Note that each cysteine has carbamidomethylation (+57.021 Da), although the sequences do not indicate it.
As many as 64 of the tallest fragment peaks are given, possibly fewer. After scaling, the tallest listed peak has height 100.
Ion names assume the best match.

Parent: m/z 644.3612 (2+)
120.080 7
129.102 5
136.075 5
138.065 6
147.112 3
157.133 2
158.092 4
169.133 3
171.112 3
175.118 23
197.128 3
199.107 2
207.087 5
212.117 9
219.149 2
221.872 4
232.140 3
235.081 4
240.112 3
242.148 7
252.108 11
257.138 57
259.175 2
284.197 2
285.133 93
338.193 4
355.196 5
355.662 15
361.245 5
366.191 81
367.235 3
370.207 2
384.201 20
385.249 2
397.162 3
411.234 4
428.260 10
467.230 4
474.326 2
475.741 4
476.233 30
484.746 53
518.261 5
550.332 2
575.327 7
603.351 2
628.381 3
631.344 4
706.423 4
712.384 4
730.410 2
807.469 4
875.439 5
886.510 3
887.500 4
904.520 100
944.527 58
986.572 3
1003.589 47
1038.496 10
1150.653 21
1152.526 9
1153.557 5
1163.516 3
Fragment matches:
120.080  imm(F)
136.075  imm(Y)
158.092  y1-17
169.133  int. VP-28
171.112  int. PT-28
175.118  y1
197.128  int. VP
199.107  int. PT
257.138  a2
285.133  b2
355.196  int. VPTG
366.191  b3-18
384.201  b3
518.261  int. PTGVY
550.332  y4
631.344  int. PTGVYI
706.423  y6
807.469  y7
886.510  y8-18
887.500  y8-17
904.520  y8
1003.589  y9
1150.653  y10
Potential peptides:
#1 HFVPTGVYIVR (prob. 99%)
Modifications: none
Chemical formula: C62H94N16O14
Precursor mass error: -4.4 ppm
Share of listed intensity explained: 61%
Bonds covered: 7 of 10
Protein match: Cap-specific mRNA (nucleoside-2'-O-)-methyltransferase 1 (Cmtr1, Q9DBC3)
Position in protein: 741-751
Species: Mus musculus
Measured neutral mass: 1286.708 Da
Stretches of unproven order: G6-V7, Y8-V10

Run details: Origin (species): Mus musculus. Recorded for this sample: material: male germ cells; fraction: fraction 5. The enzyme used for digestion was trypsin. MS/MS on Q Exactive HF, fragmentation by HCD.